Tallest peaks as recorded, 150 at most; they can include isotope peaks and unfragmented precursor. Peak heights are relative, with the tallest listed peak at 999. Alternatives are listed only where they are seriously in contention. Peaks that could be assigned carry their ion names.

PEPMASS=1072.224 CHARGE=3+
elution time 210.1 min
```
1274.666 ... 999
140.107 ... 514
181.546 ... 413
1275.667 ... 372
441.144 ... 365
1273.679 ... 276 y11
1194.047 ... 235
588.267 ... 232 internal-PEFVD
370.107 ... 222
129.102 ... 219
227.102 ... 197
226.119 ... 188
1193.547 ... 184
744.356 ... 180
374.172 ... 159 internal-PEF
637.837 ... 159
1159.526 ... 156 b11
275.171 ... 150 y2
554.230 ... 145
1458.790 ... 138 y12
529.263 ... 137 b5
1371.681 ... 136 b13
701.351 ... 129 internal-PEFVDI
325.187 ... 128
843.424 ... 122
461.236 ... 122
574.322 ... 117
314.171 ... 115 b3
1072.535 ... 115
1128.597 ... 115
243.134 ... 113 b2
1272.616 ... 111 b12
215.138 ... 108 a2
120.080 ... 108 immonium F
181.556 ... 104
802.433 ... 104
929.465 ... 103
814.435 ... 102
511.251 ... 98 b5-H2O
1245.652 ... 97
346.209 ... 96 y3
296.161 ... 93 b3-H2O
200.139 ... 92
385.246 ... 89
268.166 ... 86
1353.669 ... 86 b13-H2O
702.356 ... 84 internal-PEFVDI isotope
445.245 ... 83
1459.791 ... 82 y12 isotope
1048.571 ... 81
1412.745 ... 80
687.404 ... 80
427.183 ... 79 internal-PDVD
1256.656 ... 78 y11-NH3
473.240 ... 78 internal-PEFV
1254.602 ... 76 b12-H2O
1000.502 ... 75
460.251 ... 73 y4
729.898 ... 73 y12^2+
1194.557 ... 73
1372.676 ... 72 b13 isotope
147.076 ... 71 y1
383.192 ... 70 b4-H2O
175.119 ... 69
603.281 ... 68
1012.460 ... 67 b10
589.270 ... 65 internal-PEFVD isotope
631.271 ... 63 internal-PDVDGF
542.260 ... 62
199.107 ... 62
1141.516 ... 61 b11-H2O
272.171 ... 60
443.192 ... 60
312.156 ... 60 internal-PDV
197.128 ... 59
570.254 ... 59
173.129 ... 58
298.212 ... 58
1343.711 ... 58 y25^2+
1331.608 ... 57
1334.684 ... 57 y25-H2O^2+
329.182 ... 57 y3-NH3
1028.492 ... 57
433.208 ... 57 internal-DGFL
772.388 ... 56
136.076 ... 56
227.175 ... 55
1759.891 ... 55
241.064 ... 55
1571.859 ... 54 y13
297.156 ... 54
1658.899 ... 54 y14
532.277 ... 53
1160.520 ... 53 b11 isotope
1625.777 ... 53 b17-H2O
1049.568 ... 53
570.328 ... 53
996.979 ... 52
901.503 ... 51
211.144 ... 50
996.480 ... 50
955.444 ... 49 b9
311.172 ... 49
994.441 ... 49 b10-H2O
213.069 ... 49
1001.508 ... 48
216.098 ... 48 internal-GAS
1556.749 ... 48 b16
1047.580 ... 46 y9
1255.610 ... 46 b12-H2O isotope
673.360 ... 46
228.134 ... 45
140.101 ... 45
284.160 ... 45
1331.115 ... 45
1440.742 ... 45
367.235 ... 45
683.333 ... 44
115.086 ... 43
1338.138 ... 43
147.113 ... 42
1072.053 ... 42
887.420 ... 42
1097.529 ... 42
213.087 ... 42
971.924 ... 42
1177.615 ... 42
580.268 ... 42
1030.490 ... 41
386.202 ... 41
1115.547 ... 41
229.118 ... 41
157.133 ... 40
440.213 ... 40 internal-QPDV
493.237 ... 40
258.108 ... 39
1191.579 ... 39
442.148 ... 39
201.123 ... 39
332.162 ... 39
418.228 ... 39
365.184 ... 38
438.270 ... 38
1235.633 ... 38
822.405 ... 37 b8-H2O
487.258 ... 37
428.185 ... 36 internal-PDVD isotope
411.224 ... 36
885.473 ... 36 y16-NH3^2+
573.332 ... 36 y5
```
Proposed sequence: ELASQPDVDGFLVGGASLK[Carbamidomethyl]PEFVDIINAKQ
ID confidence: probable
Competing matches: none
Mods: carbamidomethylation on K19
Intensity explained: 32%
Backbone bonds with an ion: 18 of 29
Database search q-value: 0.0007
From protein: Triosephosphate isomerase (TPI1, P60174)
Residues whose order the peaks leave open: E1-L2, S4-Q5, P6-D9, G14-A16, P20-E21, F22-I25

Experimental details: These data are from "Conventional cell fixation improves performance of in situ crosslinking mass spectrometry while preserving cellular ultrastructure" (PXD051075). Species in the dataset: Escherichia coli and Homo sapiens. The sample: strain: A549; material: cells; treatment: no fixation; dose: 1 mM labeling reagent; time: 30 min labeling; medium: Ham's F-12K with 10% FBS. Proteins were proteolysed with trypsin. Instrument and fragmentation method: Orbitrap Eclipse, HCD.